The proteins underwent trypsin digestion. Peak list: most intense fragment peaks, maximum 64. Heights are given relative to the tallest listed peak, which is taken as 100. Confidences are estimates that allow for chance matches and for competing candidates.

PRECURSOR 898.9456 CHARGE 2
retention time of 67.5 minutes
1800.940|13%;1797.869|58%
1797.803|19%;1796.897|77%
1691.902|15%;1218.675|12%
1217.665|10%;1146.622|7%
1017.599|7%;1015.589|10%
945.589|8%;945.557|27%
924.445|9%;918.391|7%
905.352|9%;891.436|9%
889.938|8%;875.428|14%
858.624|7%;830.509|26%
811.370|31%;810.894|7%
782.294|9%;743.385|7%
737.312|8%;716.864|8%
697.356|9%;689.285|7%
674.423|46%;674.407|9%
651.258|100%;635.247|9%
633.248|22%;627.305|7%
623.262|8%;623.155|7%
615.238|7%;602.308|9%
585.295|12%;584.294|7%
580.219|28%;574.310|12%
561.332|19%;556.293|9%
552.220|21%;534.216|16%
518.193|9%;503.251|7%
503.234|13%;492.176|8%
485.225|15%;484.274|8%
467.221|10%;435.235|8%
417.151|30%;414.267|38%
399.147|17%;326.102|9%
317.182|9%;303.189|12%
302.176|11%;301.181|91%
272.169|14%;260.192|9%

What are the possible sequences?
EATDYAMANGVLFLPGK - very high, 99%

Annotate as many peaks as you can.
301.181 is y3, 399.147 is b4-H2O, 414.267 is y4, 417.151 is b4, 561.332 is y5, 580.219 is b5, 623.262 is a6, 633.248 is b6-H2O, 651.258 is b6, 674.423 is y6, 782.294 is b7, 830.509 is y8, 889.938 is prec-H2O(2+), 1015.589 is y10, 1146.622 is y11, 1217.665 is y12, 1218.675 is y12 isotope

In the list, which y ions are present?
y3, y4, y5, y6, y8, y10, y11 and y12.